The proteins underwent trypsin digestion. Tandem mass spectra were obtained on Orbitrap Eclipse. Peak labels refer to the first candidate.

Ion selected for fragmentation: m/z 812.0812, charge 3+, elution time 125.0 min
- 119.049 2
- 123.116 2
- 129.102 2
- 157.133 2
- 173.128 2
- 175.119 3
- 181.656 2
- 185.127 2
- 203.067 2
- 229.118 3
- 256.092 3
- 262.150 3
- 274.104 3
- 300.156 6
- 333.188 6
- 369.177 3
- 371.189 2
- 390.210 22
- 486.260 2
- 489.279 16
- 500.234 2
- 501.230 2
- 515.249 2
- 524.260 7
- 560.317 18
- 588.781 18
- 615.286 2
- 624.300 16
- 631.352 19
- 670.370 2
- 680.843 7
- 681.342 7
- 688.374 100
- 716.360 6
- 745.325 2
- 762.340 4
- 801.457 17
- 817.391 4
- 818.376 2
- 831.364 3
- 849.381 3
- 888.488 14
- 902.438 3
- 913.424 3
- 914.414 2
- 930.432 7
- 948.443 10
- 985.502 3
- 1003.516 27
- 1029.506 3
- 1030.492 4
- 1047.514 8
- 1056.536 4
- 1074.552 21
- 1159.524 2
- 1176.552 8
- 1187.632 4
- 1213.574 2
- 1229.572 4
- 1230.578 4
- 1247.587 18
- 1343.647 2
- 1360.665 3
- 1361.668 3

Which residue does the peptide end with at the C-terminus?
R, that is, arginine.

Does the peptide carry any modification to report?
No, none to report.

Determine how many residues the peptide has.
Its length is 26 residues.

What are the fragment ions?
129.102 [a2], 157.133 [internal AL-CO], 175.119 [y1], 185.127 [internal AL], 203.067 [internal DS], 229.118 [internal VE], 256.092 [internal ADS-H2O], 262.150 [y2], 274.104 [internal ADS], 300.156 [internal VEA], 333.188 [y3], 390.210 [y4], 489.279 [y5], 501.230 [b6], 560.317 [y6], 631.352 [y7], 688.374 [y8], 762.340 [b8], 801.457 [y9], 831.364 [b9-H2O], 849.381 [b9], 888.488 [y10], 930.432 [b10-H2O], 948.443 [b10], 985.502 [y11-H2O], 1003.516 [y11], 1029.506 [b11-H2O], 1030.492 [b11-NH3], 1047.514 [b11], 1056.536 [y12-H2O], 1074.552 [y12], 1159.524 [b12-NH3], 1176.552 [b12], 1187.632 [y13], 1229.572 [b13-H2O], 1230.578 [b13-H2O M+1], 1247.587 [b13], 1343.647 [b14-NH3], 1360.665 [b14], 1361.668 [b14 M+1]

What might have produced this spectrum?
GVGSAENFSVVEALADSLGAAVGASR (confidence 0.99)

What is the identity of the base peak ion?
m/z 688.374, ion y8, the last 8 residues (GAAVGASR), charge 1+.